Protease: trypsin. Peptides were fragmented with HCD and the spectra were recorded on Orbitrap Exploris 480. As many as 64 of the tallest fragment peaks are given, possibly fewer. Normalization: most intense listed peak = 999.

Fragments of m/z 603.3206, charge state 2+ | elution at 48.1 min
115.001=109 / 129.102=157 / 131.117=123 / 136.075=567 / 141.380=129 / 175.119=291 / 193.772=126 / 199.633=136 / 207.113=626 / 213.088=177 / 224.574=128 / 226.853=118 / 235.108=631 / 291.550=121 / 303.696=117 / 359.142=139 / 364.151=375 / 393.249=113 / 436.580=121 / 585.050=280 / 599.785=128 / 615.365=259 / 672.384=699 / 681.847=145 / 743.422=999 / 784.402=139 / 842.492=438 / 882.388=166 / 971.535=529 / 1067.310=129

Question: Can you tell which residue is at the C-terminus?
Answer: Residue: arginine (R).

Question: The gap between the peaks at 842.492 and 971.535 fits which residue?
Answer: The peaks are 129.043 apart, matching glutamate (E) with residue mass 129.043.

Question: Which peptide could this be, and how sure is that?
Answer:
- AYEVAGPLVMR, 0.99

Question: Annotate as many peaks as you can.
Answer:
- Y immonium, 136.075
- y1, 175.119
- a2, 207.113
- b2, 235.108
- b3, 364.151
- y5, 615.365
- y6, 672.384
- y7, 743.422
- y8, 842.492
- y9, 971.535

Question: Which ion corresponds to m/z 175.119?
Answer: The peak at m/z 175.119 is assigned to y1, which represents the last residue (R), charge 1+.

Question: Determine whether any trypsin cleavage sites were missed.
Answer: It has none.

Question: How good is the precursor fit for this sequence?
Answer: The calculated m/z is 603.3210, so the error is -0.6 ppm.